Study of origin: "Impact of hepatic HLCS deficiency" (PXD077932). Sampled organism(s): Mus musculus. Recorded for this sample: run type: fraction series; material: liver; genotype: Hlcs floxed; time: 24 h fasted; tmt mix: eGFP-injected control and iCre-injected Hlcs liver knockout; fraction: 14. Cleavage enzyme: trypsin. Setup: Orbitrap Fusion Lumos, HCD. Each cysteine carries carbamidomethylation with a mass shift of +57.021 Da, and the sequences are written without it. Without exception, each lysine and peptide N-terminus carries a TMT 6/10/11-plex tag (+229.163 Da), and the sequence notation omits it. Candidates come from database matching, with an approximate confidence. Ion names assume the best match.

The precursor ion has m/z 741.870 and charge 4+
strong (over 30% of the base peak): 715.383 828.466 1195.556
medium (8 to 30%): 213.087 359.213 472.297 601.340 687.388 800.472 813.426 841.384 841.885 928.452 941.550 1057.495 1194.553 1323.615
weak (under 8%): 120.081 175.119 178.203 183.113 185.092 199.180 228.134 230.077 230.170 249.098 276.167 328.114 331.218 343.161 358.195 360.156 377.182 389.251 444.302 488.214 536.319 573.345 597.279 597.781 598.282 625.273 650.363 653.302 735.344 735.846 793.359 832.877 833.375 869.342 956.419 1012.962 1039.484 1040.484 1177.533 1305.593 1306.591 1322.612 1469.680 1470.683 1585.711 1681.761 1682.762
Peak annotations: y1 +R at 175.12, y2 +T at 276.17, y3 +L at 389.25, y4 +F at 536.32, y5 +N at 650.36, y6 +Y at 813.43, y7 +D at 928.45, y8 +E at 1057.50, y9 +H at 1194.55, y9^2+ at 597.78, y10 +Q at 1322.61, y11 +F at 1469.68, y11^2+ at 735.34, y13 +PD at 1681.76, y13^2+ at 841.38, b1 +E at 359.21, b2 +I at 472.30, b3 +E at 601.34, b4 +N at 715.38, b5 +L at 828.47, b6 +I at 941.55, y8-H2O at 1039.48, y9-NH3 at 1177.53, y10-NH3 at 1305.59, y10-NH3^2+ at 653.30, y13-NH3^2+ at 832.88, a1 at 331.22, a2 at 444.30, a3 at 573.35, a4 at 687.39, a5 at 800.47, int. DP-CO at 185.09, int. DP at 213.09, int. NL at 228.13, int. ND at 230.08, int. DPD at 328.11, int. LND at 343.16, int. PDF at 360.16, int. PDFQ at 488.21, int. PDFQH at 625.27, imm. F at 120.08, whole tag at 230.17, y9^2+ M+1 at 598.28, y11^2+ M+1 at 735.85, y13-NH3^2+ M+1 at 833.38, y8-H2O M+1 at 1040.48, y9 M+1 at 1195.56, y10-NH3 M+1 at 1306.59, y10 M+1 at 1323.62, y11 M+1 at 1470.68, y13 M+1 at 1682.76
What it could be:
* EIENLILNDPDFQHEDYNFLTR 99%
PTMs: only the fixed ones
Matched intensity: 90%